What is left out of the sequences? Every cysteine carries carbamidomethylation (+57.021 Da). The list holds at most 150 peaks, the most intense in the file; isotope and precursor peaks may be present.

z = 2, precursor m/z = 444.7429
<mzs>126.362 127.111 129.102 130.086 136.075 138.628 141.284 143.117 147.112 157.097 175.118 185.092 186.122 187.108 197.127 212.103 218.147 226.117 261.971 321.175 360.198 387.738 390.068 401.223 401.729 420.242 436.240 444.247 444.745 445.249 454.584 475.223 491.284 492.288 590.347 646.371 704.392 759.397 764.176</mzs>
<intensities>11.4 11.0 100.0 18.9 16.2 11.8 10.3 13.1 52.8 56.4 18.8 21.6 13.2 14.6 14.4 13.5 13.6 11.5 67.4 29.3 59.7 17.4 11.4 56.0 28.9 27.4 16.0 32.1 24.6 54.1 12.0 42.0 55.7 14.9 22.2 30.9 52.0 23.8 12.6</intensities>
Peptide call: SPNVAVSSK
Assignment confidence: 0.99
Modified residues: none
Formula: C37H65N11O14
Calculated monoisotopic mass: 887.4712 Da
Precursor error: +0.0 ppm
Explained intensity: 48%
Bonds covered: 7 of 8
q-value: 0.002
Organism: Caenorhabditis elegans
Precursor neutral mass: 887.471 Da
Order taken from the database: none
Fragment annotation:
129.102	y1-H2O
130.086	y1-NH3
147.112	y1
157.097	a2
185.092	b2
187.108	int VS
212.103	int PN
321.175	y3
401.223	y8^2
420.242	y4
491.284	y5
492.288	y5+i
590.347	y6
704.392	y7

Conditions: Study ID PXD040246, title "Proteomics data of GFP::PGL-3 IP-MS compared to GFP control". Organism: Caenorhabditis elegans. The protein sample was treated with trypsin for digestion. Recorded with HCD fragmentation (instrument: Orbitrap Exploris 480).